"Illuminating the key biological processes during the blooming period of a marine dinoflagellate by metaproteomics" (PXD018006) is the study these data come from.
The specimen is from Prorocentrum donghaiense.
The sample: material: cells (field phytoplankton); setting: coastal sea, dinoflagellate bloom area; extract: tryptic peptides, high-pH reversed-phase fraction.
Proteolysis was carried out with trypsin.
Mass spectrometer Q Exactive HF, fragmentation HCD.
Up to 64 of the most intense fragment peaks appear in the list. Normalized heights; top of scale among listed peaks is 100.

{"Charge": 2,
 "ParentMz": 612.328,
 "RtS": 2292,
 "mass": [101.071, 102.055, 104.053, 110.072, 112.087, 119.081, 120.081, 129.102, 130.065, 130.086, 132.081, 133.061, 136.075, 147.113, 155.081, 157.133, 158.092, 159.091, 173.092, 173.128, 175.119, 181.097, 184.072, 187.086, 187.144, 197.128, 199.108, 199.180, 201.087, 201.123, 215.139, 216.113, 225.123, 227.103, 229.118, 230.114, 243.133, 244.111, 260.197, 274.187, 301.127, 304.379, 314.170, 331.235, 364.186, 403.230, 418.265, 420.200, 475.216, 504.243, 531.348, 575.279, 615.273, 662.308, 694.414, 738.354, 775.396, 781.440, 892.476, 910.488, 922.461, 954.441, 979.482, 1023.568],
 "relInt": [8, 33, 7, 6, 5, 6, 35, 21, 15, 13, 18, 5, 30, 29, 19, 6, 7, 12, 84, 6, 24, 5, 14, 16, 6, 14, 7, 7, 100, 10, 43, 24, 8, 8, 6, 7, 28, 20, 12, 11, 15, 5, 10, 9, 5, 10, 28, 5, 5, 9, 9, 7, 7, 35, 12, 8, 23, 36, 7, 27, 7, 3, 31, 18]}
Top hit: AELESYISAIK
How sure: 0.99
Not ruled out: none
PTMs: none
Theoretical neutral mass: 1222.6445 Da
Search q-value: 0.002
Annotation: imm E = 102.055 | y1-H2O = 129.102 | y1-NH3 = 130.086 | imm Y = 136.075 | y1 = 147.113 | a2 = 173.092 | b2 = 201.087 | y2 = 260.197 | b3 = 314.170 | y3 = 331.235 | internal SYI = 364.186 | y4 = 418.265 | y5 = 531.348 | y6 = 694.414 | y7 = 781.440 | y8-H2O = 892.476 | y8 = 910.488 | y9 = 1023.568